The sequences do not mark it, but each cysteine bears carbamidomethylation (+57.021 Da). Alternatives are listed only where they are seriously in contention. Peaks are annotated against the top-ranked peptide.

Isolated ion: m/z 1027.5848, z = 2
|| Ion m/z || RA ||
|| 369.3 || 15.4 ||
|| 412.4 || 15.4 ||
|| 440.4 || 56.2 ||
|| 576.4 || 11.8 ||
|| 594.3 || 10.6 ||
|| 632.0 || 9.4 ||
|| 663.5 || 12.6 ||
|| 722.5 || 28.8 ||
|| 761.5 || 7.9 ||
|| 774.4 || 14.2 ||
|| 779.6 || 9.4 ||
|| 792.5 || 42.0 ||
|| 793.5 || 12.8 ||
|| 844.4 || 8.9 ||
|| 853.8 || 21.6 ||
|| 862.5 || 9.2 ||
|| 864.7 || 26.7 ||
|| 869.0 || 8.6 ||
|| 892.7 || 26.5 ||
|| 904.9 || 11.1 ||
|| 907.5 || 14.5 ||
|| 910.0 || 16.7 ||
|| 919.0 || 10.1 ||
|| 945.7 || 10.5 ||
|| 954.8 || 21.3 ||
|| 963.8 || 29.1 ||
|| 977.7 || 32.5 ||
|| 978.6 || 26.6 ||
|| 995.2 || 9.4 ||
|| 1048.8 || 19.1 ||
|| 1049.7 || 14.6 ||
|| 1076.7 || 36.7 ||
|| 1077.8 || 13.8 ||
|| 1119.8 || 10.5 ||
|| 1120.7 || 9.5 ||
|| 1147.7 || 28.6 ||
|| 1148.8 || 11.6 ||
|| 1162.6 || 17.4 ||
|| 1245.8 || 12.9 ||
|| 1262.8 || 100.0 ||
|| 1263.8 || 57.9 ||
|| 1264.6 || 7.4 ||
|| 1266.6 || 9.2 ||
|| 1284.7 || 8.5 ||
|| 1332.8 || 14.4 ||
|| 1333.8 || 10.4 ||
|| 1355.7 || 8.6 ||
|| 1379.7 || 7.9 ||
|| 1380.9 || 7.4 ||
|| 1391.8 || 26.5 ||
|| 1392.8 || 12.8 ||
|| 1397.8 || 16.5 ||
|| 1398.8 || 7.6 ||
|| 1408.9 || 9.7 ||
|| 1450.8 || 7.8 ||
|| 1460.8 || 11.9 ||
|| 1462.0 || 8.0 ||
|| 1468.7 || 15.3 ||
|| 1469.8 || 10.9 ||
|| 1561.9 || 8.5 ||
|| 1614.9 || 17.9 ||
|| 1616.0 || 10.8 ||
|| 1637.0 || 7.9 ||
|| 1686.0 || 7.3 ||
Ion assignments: b3+ = 369.3, a4+ = 412.4, b4+ = 440.4, y6+ or b6-H2O+ = 576.4, b6+ = 594.3, b13++ = 632.0, y7+ = 663.5, b7+ = 722.5, b8-H2O+ = 761.5, y8-H2O+ = 774.4, b8+ = 779.6, y8+ = 792.5, y8+ isotope = 793.5, b18++ = 862.5, a9+ = 864.7, b9+ = 892.7, y9+ = 907.5, b20++ = 954.8, a10+ = 977.7, b11+ = 1076.7, b11+ isotope = 1077.8, a12+ = 1119.8, b12+ = 1147.7, b12+ isotope = 1148.8, y12+ = 1162.6, b13-NH3+ = 1245.8, b13+ = 1262.8, b13+ isotope = 1263.8, y14+ = 1332.8, y14+ isotope = 1333.8, b14+ = 1391.8, b14+ isotope = 1392.8, a15+ = 1450.8, y15+ or b15-H2O+ = 1460.8, b16-H2O+ = 1561.9, y17+ = 1614.9, y17+ isotope = 1616.0, b17+ = 1637.0, y18+ = 1686.0
First choice: RIVAPGKGILAADESTGSIAK
ID confidence: 99%
Other possibilities: none
Formula: C89H156N26O29
Error: +0.9 ppm
Backbone bonds with an ion: 13 of 20
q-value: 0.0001
Observed mass: 2053.155 Da
Order not fixed by the main ion series: R1-V3, P5-G6, L10-A11, S15-G17, I19-A20

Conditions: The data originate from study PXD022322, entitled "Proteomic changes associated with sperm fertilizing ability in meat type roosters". In terms of species, the sample is from Gallus gallus. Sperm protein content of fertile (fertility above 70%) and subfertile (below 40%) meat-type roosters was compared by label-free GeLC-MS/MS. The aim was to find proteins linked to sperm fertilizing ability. Recorded for this sample: material: spermatozoa. Protease: trypsin. The measurements were made on LTQ Orbitrap Velos. Expect fragment mass errors of up to 0.5 m/z.